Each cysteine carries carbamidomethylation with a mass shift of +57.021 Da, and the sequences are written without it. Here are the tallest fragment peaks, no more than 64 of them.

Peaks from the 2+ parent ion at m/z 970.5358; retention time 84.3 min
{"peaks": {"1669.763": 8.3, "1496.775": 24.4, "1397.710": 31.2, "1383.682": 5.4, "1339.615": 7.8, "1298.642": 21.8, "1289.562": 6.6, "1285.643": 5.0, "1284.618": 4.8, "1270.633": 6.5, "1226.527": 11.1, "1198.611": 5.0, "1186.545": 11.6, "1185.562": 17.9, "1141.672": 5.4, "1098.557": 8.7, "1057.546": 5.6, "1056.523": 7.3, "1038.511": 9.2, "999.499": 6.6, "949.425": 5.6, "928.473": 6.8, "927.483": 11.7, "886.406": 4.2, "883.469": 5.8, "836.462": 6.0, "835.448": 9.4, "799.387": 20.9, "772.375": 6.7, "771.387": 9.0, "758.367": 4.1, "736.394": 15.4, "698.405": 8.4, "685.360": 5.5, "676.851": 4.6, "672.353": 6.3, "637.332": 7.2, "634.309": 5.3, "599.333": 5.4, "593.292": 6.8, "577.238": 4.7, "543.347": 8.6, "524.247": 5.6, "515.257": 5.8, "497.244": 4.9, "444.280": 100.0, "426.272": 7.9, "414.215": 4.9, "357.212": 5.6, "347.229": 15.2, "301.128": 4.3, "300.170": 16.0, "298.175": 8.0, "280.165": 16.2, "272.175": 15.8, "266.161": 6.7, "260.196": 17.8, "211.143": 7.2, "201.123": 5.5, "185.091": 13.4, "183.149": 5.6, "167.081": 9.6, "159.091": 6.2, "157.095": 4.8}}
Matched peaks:
y2	260.20
y3	347.23
y4	444.28
y5	543.35
y10	1141.67
b2	300.17
b3	414.22
b4	515.26
b6	799.39
b7	927.48
b8	1056.52
b9	1185.56
b9 2+	593.29
b10	1298.64
b11	1397.71
b12	1496.78
y4-H2O	426.27
b4-H2O	497.24
b8-H2O	1038.51
a2	272.18
a6	771.39
int PS-CO	157.10
int PS-H2O	167.08
int PS	185.09
int SL	201.12
int HK	266.16
int PSL-H2O	280.17
int PSL	298.18
int WN	301.13
int HKEE	524.25
immonium W	159.09
Sequences that fit: {"LWNTFHKEELVVPSLK": "almost certain"}
Mods: none
Molecular formula: C92H142N22O24
Precursor error: +0.2 ppm
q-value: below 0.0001
Protein: NADP-dependent oxidoreductase domain-containing protein (g.15371, A0A1B6GJ45)
Location: 147-162
Observed mass: 1939.057 Da
Stretches of unproven order: L1-W2, F5-H6, L15-K16

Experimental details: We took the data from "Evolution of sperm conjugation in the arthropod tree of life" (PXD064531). Sample details: organism: Cuerna striata; material: spermatostyles (pooled from several males); extract: SDS-PAGE gel slice, in-gel tryptic digest; fraction: gel slice 4. Digestion was done with trypsin. The instrument in this experiment was Orbitrap Fusion Lumos.